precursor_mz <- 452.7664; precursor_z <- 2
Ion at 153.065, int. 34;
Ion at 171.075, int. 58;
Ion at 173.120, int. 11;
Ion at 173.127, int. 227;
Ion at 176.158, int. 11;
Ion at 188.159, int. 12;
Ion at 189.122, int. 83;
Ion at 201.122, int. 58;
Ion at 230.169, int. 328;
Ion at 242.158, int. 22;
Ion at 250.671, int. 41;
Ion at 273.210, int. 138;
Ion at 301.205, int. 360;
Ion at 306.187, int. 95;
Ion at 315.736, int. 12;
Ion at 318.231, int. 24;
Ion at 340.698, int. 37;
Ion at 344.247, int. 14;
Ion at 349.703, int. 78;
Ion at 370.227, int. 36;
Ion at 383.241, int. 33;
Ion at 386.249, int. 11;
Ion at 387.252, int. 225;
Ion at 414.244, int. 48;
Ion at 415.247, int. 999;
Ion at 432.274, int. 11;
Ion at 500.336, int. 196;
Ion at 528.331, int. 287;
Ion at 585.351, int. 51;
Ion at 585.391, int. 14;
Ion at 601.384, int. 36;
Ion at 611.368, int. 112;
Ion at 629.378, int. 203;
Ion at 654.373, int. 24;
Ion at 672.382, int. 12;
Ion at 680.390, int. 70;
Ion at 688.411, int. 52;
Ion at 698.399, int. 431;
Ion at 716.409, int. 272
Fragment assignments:
b2+	415.247
b5-H2O+	698.399
b1+	301.205
intact tag	230.169
b3+	528.331
b5+	716.409
int. SL-CO	173.127
a2+	387.252
b4+	629.378
a3+	500.336
a1+	273.210
b4-H2O+	611.368
y2+	189.122
int. SL	201.122
a5+	688.411
a4+	601.384
Plausible peptides: {"(tmt)-ANITSLG": "fairly high, 95%"}
PTMs: a TMT 6/10/11-plex tag on the N-terminus
Calculated mass: 903.5228 Da
Precursor error: -5.1 ppm
Matched intensity: 84%
Neutral mass: 903.518 Da
Order taken from the database: L6-G7

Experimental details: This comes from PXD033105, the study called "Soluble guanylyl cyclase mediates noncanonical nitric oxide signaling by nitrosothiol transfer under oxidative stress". Organisms in this study: Mus musculus and Rattus norvegicus. enzyme=trypsin. The instrument in this experiment was Q Exactive HF.